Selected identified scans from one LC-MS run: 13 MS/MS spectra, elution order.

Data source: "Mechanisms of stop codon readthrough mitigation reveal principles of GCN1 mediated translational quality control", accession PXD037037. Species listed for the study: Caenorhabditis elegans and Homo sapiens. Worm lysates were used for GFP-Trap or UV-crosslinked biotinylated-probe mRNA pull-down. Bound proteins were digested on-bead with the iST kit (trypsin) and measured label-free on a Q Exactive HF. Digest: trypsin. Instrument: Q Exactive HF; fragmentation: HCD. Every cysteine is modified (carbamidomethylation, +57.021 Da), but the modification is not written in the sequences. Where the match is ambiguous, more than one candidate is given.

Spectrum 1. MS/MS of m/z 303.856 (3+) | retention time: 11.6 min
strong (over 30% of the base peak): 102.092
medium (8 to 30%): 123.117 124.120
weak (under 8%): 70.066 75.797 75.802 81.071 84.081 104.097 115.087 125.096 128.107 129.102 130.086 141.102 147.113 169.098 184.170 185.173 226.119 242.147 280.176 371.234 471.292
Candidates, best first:
  APAAKPQVK, 0.90
Peak assignments:
147.11	y1 +K
471.29	y4 +PQV
371.23	y7(2+) +AAK
280.18	y8(3+) +P
169.10	b2 +AP
129.10	y1-H2O
130.09	y1-NH3
141.10	a2
70.07	immonium P
84.08	immonium K-NH3

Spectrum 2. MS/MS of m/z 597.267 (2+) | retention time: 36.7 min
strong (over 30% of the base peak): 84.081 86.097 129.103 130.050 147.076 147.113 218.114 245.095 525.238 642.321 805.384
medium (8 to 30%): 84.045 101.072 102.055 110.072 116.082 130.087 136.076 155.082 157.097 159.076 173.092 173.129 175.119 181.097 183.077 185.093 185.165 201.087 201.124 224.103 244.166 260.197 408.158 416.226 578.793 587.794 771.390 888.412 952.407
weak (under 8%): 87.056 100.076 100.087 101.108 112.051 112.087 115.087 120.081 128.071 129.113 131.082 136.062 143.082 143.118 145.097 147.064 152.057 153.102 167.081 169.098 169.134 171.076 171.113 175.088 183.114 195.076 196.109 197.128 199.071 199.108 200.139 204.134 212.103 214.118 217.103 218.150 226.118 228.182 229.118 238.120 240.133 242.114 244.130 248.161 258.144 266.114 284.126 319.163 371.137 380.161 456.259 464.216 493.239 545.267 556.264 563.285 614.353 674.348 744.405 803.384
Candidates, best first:
  GSPM(ox)YPEPSGR, 0.99
Peak assignments:
175.12	y1 +R
416.23	y4 +PSG
545.27	y5 +E
642.32	y6 +P
805.38	y7 +Y
952.41	y8 +M(ox)
525.24	y9(2+) +P
242.11	b3 +GSP
493.24	y9-CH4SO(2+)
224.10	b3-H2O
371.14	b4-H2O
214.12	a3
84.05	immonium E-H2O
102.06	immonium E
112.09	immonium R-NH3
129.11	immonium R
136.08	immonium Y

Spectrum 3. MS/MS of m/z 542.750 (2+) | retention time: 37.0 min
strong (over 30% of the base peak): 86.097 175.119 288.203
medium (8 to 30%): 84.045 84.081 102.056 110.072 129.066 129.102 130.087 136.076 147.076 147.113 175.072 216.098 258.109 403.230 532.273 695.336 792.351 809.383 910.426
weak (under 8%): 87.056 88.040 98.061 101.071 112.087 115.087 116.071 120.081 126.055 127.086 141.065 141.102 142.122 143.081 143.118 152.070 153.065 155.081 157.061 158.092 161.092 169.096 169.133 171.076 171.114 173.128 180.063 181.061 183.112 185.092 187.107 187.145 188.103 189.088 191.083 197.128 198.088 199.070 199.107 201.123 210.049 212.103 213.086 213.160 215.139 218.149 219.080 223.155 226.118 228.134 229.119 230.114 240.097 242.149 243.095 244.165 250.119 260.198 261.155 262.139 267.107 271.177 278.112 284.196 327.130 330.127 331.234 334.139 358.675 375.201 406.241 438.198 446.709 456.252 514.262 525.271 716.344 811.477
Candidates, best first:
  SSTNYEDIR, 0.99
Peak assignments:
175.12	y1 +R
288.20	y2 +I
403.23	y3 +D
532.27	y4 +E
695.34	y5 +Y
809.38	y6 +N
910.43	y7 +T
175.07	b2 +SS
158.09	y1-NH3
271.18	y2-NH3
514.26	y4-H2O
792.35	y6-NH3
446.71	y7-H2O(2+)
157.06	b2-H2O
258.11	b3-H2O
147.08	a2
161.09	internal ST-CO
171.08	internal ST-H2O
188.10	internal TN-CO
189.09	internal ST
198.09	internal TN-H2O
201.12	internal DI-CO
216.10	internal TN
229.12	internal DI
250.12	internal NY-CO
278.11	internal NY
84.05	immonium E-H2O
86.10	immonium L/I
87.06	immonium N
88.04	immonium D
102.06	immonium E
112.09	immonium R-NH3
136.08	immonium Y

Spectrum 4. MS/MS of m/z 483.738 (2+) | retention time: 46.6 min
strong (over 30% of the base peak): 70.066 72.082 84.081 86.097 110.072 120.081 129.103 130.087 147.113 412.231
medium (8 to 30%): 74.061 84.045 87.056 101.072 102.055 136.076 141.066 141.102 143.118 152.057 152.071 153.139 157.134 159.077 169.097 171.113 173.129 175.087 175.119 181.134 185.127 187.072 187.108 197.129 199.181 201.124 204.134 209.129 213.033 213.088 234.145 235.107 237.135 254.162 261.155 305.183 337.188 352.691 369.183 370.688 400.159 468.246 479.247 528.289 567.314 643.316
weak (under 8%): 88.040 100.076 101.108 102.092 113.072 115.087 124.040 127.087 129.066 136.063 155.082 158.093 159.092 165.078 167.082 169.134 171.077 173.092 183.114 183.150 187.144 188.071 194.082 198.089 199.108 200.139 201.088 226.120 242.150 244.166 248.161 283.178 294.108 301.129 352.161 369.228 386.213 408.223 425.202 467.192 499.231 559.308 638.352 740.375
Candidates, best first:
  DFHVYTGK, 0.99
Peak assignments:
147.11	y1 +K
204.13	y2 +G
305.18	y3 +T
468.25	y4 +Y
567.31	y5 +V
352.69	y6(2+) +H
400.16	b3 +DFH
499.23	b4 +V
129.10	y1-H2O
130.09	y1-NH3
187.11	y2-NH3
88.04	a1
235.11	a2
72.08	immonium V
74.06	immonium T
84.08	immonium K-NH3
101.11	immonium K
110.07	immonium H
120.08	immonium F
136.08	immonium Y

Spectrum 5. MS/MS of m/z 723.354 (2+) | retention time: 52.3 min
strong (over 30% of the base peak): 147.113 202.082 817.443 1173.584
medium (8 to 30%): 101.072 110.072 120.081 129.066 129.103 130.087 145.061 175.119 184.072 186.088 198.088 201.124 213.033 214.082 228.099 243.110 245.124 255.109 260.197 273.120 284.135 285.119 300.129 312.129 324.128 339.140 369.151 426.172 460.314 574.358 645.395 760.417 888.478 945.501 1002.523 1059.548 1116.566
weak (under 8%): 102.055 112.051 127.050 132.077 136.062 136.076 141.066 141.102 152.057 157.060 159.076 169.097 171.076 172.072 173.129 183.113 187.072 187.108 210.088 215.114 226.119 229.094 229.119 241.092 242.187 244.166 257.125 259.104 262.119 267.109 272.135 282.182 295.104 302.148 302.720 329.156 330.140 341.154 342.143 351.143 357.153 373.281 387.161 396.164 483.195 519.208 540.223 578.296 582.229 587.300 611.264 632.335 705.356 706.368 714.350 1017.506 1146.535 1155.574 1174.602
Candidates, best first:
  SGGAGGGGGAGDANSLLK, 0.99
Peak assignments:
147.11	y1 +K
260.20	y2 +L
373.28	y3 +L
460.31	y4 +S
574.36	y5 +N
645.40	y6 +A
760.42	y7 +D
817.44	y8 +G
888.48	y9 +A
945.50	y10 +G
1002.52	y11 +G
1059.55	y12 +G
1116.57	y13 +G
1173.58	y14 +G
587.30	y14(2+)
145.06	b2 +SG
202.08	b3 +G
273.12	b4 +A
330.14	b5 +G
387.16	b6 +G
129.10	y1-H2O
130.09	y1-NH3
242.19	y2-H2O
1155.57	y14-H2O
578.30	y14-H2O(2+)
127.05	b2-H2O
184.07	b3-H2O
255.11	b4-H2O
312.13	b5-H2O
369.15	b6-H2O
426.17	b7-H2O
483.20	b8-H2O
245.12	a4
302.15	a5
714.35	precursor-H2O(2+)
101.07	internal GA-CO
129.07	internal GA
159.08	internal DA-CO
172.07	internal GGG
173.13	internal SL-CO
183.11	internal SL-H2O
186.09	internal AN
187.07	internal DA
201.12	internal SL
229.09	internal GGGG
243.11	internal GGAG

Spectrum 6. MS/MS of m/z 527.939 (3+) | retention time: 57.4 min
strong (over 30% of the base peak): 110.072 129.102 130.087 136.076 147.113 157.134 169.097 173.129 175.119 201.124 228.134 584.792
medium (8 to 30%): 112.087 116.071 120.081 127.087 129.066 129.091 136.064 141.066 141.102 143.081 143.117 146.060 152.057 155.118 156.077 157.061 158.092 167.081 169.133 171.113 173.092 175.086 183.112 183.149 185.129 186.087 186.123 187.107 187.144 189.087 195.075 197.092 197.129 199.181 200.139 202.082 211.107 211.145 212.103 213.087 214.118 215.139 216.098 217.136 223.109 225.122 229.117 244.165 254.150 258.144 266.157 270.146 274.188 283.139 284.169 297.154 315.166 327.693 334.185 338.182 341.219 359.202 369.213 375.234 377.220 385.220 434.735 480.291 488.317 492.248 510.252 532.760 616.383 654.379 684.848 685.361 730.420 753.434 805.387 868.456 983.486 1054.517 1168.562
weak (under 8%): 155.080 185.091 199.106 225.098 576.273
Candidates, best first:
  VNSINADDHQLTVR, 0.99
Peak assignments:
175.12	y1 +R
274.19	y2 +V
375.23	y3 +T
488.32	y4 +L
616.38	y5 +Q
753.43	y6 +H
377.22	y6(2+)
868.46	y7 +D
434.74	y7(2+)
983.49	y8 +D
492.25	y8(2+)
1054.52	y9 +A
1168.56	y10 +N
584.79	y10(2+)
684.85	y12(2+) +SI
214.12	b2 +VN
158.09	y1-NH3
576.27	y10-NH3(2+)
197.09	b2-NH3
283.14	b3-H2O
186.12	a2
297.15	internal NSI-H2O
315.17	internal NSI
110.07	immonium H
112.09	immonium R-NH3

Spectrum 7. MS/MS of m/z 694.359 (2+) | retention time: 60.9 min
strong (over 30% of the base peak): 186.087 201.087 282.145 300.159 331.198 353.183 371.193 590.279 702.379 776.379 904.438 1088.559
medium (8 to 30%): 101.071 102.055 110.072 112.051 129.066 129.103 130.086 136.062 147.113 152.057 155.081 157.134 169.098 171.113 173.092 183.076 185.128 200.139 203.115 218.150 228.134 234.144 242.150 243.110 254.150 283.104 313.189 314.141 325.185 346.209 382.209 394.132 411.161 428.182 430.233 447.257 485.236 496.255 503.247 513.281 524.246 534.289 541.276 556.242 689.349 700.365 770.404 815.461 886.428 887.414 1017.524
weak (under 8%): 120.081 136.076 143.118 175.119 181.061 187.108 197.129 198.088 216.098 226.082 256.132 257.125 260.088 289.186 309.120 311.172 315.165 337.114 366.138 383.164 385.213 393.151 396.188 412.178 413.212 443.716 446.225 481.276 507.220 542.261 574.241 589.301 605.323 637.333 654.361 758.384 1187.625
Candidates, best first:
  EAVAIQSVSGDPSK, 0.99
Peak assignments:
147.11	y1 +K
234.14	y2 +S
331.20	y3 +P
446.23	y4 +D
503.25	y5 +G
590.28	y6 +S
689.35	y7 +V
776.38	y8 +S
904.44	y9 +Q
1017.52	y10 +I
1088.56	y11 +A
1187.63	y12 +V
201.09	b2 +EA
300.16	b3 +V
371.19	b4 +A
129.10	y1-H2O
130.09	y1-NH3
313.19	y3-H2O
485.24	y5-H2O
886.43	y9-H2O
887.41	y9-NH3
443.72	y9-H2O(2+)
183.08	b2-H2O
282.15	b3-H2O
353.18	b4-H2O
102.06	a1
173.09	a2
143.12	internal AV-CO
157.13	internal AI-CO
169.10	internal SV-H2O
171.11	internal AV
185.13	internal AI
187.11	internal SV
198.09	internal QS-H2O
216.10	internal QS
242.15	internal IQ
260.09	internal SGD
315.17	internal QSV
101.07	immonium Q

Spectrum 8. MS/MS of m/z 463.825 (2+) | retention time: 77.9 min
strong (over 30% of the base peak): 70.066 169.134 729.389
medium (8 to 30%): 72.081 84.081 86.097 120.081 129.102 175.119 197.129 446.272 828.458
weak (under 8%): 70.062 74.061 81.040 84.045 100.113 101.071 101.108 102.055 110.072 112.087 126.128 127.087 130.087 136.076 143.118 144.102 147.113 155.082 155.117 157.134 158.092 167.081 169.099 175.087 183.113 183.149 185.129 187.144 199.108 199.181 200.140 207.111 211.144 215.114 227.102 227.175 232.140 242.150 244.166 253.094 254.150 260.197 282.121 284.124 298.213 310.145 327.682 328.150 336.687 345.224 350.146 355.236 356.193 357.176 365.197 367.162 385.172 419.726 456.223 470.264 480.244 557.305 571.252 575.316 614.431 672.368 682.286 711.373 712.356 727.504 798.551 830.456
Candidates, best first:
  KALLLQLK, 0.90
Peak assignments:
147.11	y1 +K
260.20	y2 +L
614.43	y5 +LLQ
727.50	y6 +L
798.55	y7 +A
200.14	b2 +KA
129.10	y1-H2O
130.09	y1-NH3
183.11	b2-NH3
101.11	a1
84.05	immonium Q-NH3
84.08	immonium K-NH3
86.10	immonium L/I
101.07	immonium Q

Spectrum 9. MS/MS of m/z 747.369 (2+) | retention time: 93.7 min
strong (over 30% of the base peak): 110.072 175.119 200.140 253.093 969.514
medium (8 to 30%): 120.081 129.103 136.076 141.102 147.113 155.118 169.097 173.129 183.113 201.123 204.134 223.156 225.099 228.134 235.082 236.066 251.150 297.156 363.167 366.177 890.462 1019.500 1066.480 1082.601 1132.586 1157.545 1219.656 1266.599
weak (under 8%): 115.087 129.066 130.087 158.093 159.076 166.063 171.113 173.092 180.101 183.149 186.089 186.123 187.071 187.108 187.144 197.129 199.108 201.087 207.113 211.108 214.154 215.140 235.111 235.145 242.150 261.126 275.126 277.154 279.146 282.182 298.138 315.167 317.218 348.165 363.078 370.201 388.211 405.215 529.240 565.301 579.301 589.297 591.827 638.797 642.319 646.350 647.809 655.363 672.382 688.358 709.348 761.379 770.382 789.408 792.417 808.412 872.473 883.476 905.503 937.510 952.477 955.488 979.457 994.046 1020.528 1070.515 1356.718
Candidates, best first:
  NISLSSMDNNTLGK, 0.99
Peak assignments:
147.11	y1 +K
204.13	y2 +G
317.22	y3 +L
646.35	y6 +NNT
761.38	y7 +D
979.46	y9 +SM
1066.48	y10 +S
1266.60	y12 +SL
228.13	b2 +NI
315.17	b3 +S
129.10	y1-H2O
130.09	y1-NH3
186.12	y2-H2O
187.11	y2-NH3
211.11	b2-NH3
297.16	b3-H2O
298.14	b3-NH3
200.14	a2
Further peaks fit a co-eluting peptide: DHIYLQLHHLPAEQLQQR [z=3] - y1 175.12, b2 253.09, b3 366.18, b4 529.24, y5 672.38, b6 770.38, y8 969.51, b8 1020.53, y9 1082.60, y10 1219.66, y11 1356.72

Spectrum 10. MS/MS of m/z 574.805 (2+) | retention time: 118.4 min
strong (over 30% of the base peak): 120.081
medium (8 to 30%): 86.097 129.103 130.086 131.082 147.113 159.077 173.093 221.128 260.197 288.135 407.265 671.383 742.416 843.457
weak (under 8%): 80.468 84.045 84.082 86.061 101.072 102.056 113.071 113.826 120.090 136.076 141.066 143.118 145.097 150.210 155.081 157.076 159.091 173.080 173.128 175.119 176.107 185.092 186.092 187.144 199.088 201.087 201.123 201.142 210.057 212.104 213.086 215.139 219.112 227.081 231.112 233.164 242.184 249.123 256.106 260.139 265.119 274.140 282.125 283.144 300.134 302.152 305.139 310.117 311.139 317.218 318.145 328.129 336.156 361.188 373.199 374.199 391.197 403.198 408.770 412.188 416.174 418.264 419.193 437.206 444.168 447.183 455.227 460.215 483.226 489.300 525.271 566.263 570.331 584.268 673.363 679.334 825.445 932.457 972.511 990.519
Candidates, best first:
  GTFTATYFLK, 0.99
Peak assignments:
147.11	y1 +K
260.20	y2 +L
407.27	y3 +F
570.33	y4 +Y
671.38	y5 +T
742.42	y6 +A
843.46	y7 +T
990.52	y8 +F
159.08	b2 +GT
129.10	y1-H2O
130.09	y1-NH3
825.45	y7-H2O
972.51	y8-H2O
141.07	b2-H2O
288.14	b3-H2O
460.22	b5-H2O
131.08	a2
145.10	internal TA-CO
155.08	internal TA-H2O
173.09	internal TA
221.13	internal TF-CO
231.11	internal TF-H2O
249.12	internal TF
265.12	internal TY
274.14	internal TAT
283.14	internal YF-CO
311.14	internal YF
318.15	internal ATY-H2O
336.16	internal ATY
412.19	internal TYF
437.21	internal TATY
483.23	internal ATYF
525.27	internal TYFL
84.08	immonium K-NH3
86.10	immonium L/I
120.08	immonium F
136.08	immonium Y

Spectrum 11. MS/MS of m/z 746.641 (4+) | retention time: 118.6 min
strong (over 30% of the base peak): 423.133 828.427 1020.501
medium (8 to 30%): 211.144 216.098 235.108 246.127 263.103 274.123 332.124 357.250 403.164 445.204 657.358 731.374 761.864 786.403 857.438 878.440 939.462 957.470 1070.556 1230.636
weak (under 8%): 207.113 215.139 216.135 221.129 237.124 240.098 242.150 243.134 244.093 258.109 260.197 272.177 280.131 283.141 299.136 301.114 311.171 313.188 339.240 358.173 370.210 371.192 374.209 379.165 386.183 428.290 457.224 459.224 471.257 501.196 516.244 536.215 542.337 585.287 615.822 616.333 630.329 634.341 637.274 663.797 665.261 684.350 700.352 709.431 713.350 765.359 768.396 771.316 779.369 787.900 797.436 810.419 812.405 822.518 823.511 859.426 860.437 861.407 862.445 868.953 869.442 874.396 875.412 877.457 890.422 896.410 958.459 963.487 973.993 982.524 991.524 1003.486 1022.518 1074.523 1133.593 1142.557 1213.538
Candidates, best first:
  NTTNNGDSKPIKIEQLPIYAEDNAPLK, 0.90
Peak assignments:
260.20	y2 +LK
357.25	y3 +P
428.29	y4 +A
542.34	y5 +N
657.36	y6 +D
786.40	y7 +E
857.44	y8 +A
1020.50	y9 +Y
1133.59	y10 +I
1230.64	y11 +P
615.82	y11(2+)
216.10	b2 +NT
1142.56	b11
877.46	b16(2+)
982.52	b18(2+) +PI
339.24	y3-H2O
768.40	y7-H2O
1003.49	y9-NH3
299.14	b3-H2O
812.41	b15-NH3(2+)
868.95	b16-NH3(2+)
283.14	internal NAP
301.11	internal DNA
313.19	internal SKP
371.19	internal IEQ
374.21	internal PIY
709.43	internal PIKIEQ

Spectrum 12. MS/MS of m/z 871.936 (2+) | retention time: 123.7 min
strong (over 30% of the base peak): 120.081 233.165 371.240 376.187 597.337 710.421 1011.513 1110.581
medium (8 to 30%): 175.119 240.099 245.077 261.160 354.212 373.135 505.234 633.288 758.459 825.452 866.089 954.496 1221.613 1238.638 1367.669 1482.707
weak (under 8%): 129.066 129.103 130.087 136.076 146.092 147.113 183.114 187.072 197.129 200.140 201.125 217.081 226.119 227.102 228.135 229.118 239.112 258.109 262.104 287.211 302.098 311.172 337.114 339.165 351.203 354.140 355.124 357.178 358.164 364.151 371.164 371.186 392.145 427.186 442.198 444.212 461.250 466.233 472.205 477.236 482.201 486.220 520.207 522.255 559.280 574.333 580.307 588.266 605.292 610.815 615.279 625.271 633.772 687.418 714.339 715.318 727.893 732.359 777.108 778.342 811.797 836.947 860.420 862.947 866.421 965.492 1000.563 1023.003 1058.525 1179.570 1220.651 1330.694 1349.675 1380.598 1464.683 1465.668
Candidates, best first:
  FLDEQVGEDLPEPVR, 0.99
Peak assignments:
175.12	y1 +R
371.24	y3 +PV
597.34	y5 +PE
710.42	y6 +L
825.45	y7 +D
954.50	y8 +E
1011.51	y9 +G
1110.58	y10 +V
1238.64	y11 +Q
1482.71	y13 +DE
261.16	b2 +FL
376.19	b3 +D
505.23	b4 +E
633.29	b5 +Q
732.36	b6 +V
354.21	y3-NH3
580.31	y5-NH3
1221.61	y11-NH3
610.82	y11-H2O(2+)
1349.68	y12-H2O
615.28	b5-H2O
233.17	a2
477.24	a4
605.29	a5
187.07	internal GE
197.13	internal PV
200.14	internal QV-CO
201.13	internal LD-CO
217.08	internal DE-CO
227.10	internal PE
228.14	internal QV
229.12	internal LD
240.10	internal EQ-H2O
245.08	internal DE
258.11	internal EQ
302.10	internal GED
339.17	internal EQV-H2O
355.12	internal DEQ-H2O
357.18	internal EQV
358.16	internal LDE
373.14	internal DEQ
472.21	internal DEQV
486.22	internal LDEQ
120.08	immonium F

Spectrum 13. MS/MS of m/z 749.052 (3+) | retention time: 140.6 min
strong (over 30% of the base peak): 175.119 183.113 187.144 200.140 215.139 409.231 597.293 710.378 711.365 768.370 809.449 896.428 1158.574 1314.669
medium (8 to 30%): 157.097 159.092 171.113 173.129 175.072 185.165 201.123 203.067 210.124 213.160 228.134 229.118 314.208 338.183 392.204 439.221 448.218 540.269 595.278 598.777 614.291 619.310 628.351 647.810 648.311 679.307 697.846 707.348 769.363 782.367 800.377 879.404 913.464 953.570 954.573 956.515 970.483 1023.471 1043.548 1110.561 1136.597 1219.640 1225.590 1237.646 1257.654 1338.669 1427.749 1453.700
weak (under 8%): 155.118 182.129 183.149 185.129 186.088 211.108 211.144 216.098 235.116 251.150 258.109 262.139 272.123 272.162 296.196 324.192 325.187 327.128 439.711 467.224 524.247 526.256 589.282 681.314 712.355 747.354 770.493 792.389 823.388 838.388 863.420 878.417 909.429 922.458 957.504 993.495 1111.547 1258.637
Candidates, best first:
  QVIDSSSTLGVDSFVIGMPHR, 0.99
Peak assignments:
175.12	y1 +R
409.23	y3 +PH
540.27	y4 +M
597.29	y5 +G
710.38	y6 +I
809.45	y7 +V
956.52	y8 +F
1043.55	y9 +S
1158.57	y10 +D
1257.65	y11 +V
1314.67	y12 +G
1427.75	y13 +L
228.13	b2 +QV
392.20	y3-NH3
210.12	b2-H2O
211.11	b2-NH3
324.19	b3-NH3
439.22	b4-NH3
526.26	b5-NH3
800.38	b8-H2O
913.46	b9-H2O
970.48	b10-H2O
200.14	a2
157.10	internal GV
171.11	internal LG
175.07	internal SS
185.17	internal VI-CO
187.14	internal TL-CO
201.12	internal ID-CO
203.07	internal DS
213.16	internal VI
215.14	internal TL
229.12	internal ID
272.12	internal GVD
272.16	internal TLG
Further peaks fit a co-eluting peptide: HLYTLPGNDVINAMSFSPNR [z=3] - b2 251.15, b5 628.35, y6 707.35, y7 838.39, y8 909.43, y9 1023.47, b10 1110.56